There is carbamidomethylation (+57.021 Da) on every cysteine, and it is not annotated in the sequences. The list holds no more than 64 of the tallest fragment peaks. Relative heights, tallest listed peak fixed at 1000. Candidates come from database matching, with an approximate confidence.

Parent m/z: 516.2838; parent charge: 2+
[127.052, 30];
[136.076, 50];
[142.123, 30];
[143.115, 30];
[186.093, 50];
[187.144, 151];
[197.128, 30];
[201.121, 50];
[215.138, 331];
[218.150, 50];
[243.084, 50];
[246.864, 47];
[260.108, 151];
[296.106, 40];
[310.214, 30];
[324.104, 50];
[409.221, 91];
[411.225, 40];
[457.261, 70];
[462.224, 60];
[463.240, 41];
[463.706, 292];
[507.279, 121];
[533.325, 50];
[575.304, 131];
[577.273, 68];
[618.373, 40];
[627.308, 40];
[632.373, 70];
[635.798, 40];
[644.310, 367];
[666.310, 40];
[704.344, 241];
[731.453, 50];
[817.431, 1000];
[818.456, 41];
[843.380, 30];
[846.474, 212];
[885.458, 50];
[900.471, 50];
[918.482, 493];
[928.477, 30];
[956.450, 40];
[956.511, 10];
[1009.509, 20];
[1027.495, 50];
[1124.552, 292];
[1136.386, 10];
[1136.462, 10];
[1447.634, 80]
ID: ITLELEDAK
Confidence: firm, 99%
Modifications: none
Formula: C45H78N10O17
Error: -1.5 ppm
Backbone bonds with an ion: 7 of 8
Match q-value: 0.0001
Precursor neutral mass: 1030.553 Da
Order not fixed by the main ion series: E6-D7
Fragment matches: a2 (187.144) | b2-18 (197.128) | y2-17 (201.121) | b2 (215.138) | y2 (218.150) | b3-18 (310.214) | y7^2+ (409.221) | b4 (457.261) | y4 (462.224) | precursor-18^2+ (507.279) | y5 (575.304) | y6 (704.344) | y7 (817.431) | b8 (885.458) | y8-18 (900.471) | y8 (918.482)
Probably co-isolated: VCYPALESHEWR, 3+, precursor 516.24. Ions: b2 (260.108) | y6 (843.380) | y8 (1027.495) | y9 (1124.552) | y11 (1447.634)

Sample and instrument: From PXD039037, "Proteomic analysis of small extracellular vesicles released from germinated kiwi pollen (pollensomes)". The sample material stems from Actinidia chinensis. Sample conditions: material: extracellular vesicles from pollen; treatment: germinated pollen; medium: germination medium (10% sucrose, boric acid, calcium nitrate). Proteins were cut into peptides with trypsin. The measurements were made on TripleTOF 6600.